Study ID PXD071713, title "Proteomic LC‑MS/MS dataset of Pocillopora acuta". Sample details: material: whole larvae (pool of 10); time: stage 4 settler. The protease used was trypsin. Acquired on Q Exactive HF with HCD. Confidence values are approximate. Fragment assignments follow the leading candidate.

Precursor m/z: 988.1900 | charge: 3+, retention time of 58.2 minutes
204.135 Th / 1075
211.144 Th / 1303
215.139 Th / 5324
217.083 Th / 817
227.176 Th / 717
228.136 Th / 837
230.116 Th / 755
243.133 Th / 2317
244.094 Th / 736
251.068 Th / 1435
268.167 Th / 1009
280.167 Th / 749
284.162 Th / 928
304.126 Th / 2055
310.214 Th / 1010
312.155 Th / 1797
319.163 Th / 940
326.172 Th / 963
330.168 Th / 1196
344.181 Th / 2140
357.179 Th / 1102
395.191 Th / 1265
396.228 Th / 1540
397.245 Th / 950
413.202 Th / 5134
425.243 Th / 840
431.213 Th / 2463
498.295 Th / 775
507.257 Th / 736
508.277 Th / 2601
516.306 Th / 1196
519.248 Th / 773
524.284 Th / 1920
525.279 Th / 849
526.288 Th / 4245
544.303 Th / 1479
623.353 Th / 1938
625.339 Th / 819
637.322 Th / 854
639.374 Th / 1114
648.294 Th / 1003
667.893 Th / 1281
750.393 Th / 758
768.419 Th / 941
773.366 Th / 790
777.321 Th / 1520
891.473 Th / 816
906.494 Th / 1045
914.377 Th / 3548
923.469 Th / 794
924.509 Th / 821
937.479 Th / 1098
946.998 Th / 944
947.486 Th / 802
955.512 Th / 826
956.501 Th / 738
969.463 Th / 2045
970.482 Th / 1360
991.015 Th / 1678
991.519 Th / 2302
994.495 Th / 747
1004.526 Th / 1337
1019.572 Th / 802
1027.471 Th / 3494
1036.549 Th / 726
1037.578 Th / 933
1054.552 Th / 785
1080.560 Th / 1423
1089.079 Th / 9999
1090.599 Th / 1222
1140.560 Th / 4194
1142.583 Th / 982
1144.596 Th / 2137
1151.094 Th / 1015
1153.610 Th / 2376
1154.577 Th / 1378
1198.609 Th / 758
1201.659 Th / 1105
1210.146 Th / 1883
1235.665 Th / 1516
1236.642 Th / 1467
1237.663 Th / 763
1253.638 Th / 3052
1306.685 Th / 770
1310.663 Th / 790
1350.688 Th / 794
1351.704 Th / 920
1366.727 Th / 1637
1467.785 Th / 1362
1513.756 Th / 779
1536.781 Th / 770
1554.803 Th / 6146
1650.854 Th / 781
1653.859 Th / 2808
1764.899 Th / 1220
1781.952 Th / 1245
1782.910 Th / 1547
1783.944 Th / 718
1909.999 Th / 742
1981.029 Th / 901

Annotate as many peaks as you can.
204.135 (y2) | 319.163 (y3) | 519.248 (y5) | 648.294 (y6) | 777.321 (y7) | 914.377 (y8) | 1027.471 (y9) | 1140.560 (y10) | 1253.638 (y11) | 1366.727 (y12) | 1467.785 (y13) | 1554.803 (y14) | 1653.859 (y15) | 1781.952 (y16) | 891.473 (y16^2) | 1909.999 (y17) | 955.512 (y17^2) | 1981.029 (y18) | 991.015 (y18^2) | 1089.079 (y20^2) | 1153.610 (y21^2) | 1210.146 (y22^2) | 215.139 (b2) | 344.181 (b3) | 431.213 (b4) | 544.303 (b5) | 1536.781 (y14-H2O) | 1764.899 (y16-NH3) | 946.998 (y17-NH3^2) | 1080.560 (y20-NH3^2) | 1144.596 (y21-H2O^2) | 326.172 (b3-H2O) | 413.202 (b4-H2O) | 526.288 (b5-H2O) | 639.374 (b6-H2O) | 768.419 (b7-H2O) | 516.306 (a5) | 217.083 (internal-ES) | 227.176 (internal-IL) | 228.136 (internal-QV) | 243.133 (internal-IE) | 268.167 (internal-PVA) | 312.155 (internal-IES-H2O) | 330.168 (internal-IES) | 396.228 (internal-PVAQ) | 524.284 (internal-PVAQQ) | 623.353 (internal-PVAQQV) | 991.519 (y18^2+i)

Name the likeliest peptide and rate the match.
TIESILEPVAQQVSTLIILHEEAEDGK
ID confidence: 99%

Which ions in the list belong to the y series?
y2, y3, y5, y6, y7, y8, y9, y10, y11, y12, y13, y14, y15, y16, y17, y18, y20, y21 and y22.

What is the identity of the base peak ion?
The ion y20^2 gives the peak at m/z 1089.079; it corresponds to the last 20 residues (PVAQQVSTLIILHEEAEDGK), charge 2+.